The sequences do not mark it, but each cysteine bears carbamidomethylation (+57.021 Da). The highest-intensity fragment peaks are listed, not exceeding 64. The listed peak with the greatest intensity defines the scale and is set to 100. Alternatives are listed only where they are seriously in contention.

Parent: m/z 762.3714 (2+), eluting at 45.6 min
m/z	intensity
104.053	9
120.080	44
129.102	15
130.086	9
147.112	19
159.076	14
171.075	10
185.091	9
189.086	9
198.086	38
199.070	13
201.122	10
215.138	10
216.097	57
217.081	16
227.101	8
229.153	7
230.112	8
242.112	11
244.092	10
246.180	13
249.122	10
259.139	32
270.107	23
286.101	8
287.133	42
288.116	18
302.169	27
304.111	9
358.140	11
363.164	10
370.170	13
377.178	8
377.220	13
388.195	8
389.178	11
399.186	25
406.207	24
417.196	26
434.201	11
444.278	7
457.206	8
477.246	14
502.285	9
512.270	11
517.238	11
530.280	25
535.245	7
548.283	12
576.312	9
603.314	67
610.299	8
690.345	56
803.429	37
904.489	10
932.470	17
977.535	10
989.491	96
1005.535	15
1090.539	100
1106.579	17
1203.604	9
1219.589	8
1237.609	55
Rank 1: ASGAFTGEISPEMVK
Conf.: high, 99%
Alternatives: -
Mods: none; Calculated monoisotopic mass: 1522.7337 Da; Matched intensity: 72%; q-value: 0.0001; Source protein: Triosephosphate isomerase (LOC116304410, A0A6P8IS64); Precursor neutral mass: 1522.728 Da; Peptide ends: one end was not made by the enzyme; Order not fixed by the main ion series: A1-S2, P11-E12
Peak annotations:
1090.539  y10
989.491  y9
603.314  y5
216.097  b3
690.345  y6
1237.609  y11
120.080  imm(F)
287.133  b4
198.086  b3-H2O
803.429  y7
259.139  a4
406.207  a5
270.107  int. TGE-H2O
147.112  y1
288.116  int. TGE
932.470  y8
129.102  y1-H2O
159.076  b2
377.220  y3
246.180  y2
358.140  int. PEM
517.238  b6-H2O
434.201  b5
201.122  int. IS
249.122  int. FT
363.164  int. SGAF
104.053  imm(M)
185.091  int. SP
130.086  y1-NH3
457.206  int. PEMV
377.178  int. GAFT
610.299  y11-H2O 2+
1219.589  y11-H2O
227.101  int. PE
229.153  y2-NH3
535.245  b6

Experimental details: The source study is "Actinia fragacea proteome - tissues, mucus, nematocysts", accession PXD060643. The sample material stems from Actinia fragacea. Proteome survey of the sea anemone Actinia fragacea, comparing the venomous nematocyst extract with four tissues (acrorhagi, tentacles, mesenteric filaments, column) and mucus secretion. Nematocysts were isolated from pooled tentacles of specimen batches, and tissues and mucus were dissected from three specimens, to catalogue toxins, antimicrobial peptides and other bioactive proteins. Sample conditions: extract: SDT buffer protein extract, trypsin digest. Peptides were produced with trypsin as the protease. Spectra from Q Exactive HF, fragmentation method HCD.